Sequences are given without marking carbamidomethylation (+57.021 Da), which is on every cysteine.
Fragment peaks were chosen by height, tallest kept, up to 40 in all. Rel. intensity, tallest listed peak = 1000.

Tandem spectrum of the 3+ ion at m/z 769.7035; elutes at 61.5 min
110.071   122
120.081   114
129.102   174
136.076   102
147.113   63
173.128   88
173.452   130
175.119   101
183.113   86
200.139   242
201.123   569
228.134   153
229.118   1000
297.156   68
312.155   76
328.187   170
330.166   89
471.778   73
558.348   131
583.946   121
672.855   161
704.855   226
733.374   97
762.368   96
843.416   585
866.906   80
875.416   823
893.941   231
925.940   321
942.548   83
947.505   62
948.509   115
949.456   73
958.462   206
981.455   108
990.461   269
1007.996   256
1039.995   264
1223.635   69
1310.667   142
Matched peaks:
| m/z | ion |
|---|---|
| 120.081 | immonium F |
| 175.119 | y1 |
| 200.139 | int LN-CO |
| 201.123 | a2 |
| 228.134 | int LN |
| 229.118 | b2 |
| 312.155 | int VET-H2O |
| 328.187 | b3 |
| 330.166 | int VET |
| 471.778 | y8++ |
| 558.348 | y4 |
| 672.855 | y12-CH4SO++ |
| 704.855 | y12++ |
| 762.368 | y13++ |
| 843.416 | y15-CH4SO++ |
| 866.906 | y15-NH3++ |
| 875.416 | y15++ |
| 893.941 | y16-CH4SO++ |
| 925.940 | y16++ |
| 942.548 | y8 |
| 958.462 | y17-CH4SO++ |
| 981.455 | y17-H2O++ |
| 990.461 | y17++ |
| 1007.996 | y18-CH4SO++ |
| 1039.995 | y18++ |
Putative peptide: VEVETPEDFM(+15.99)GDVIGDLNRR
Assignment confidence: strong, 90%
Mods: oxidation on M10 | Calculated mass: 2306.0849 Da | Bond coverage: 9 of 19 | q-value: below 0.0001 | Protein match: Elongation factor G (fusA, A0AA86AJA1) | Location: 607-626 | Observed mass: 2306.089 Da | Residues whose order the peaks leave open: V1-E2, P6-E7, F9-D12, V13-D16, L17-R19

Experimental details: Species listed for the study: Sulfurospirillum multivorans and Sulfurospirillum cavolei NBRC 109482. Proteolytic enzyme: trypsin. Instrument and fragmentation method: Orbitrap Fusion, HCD.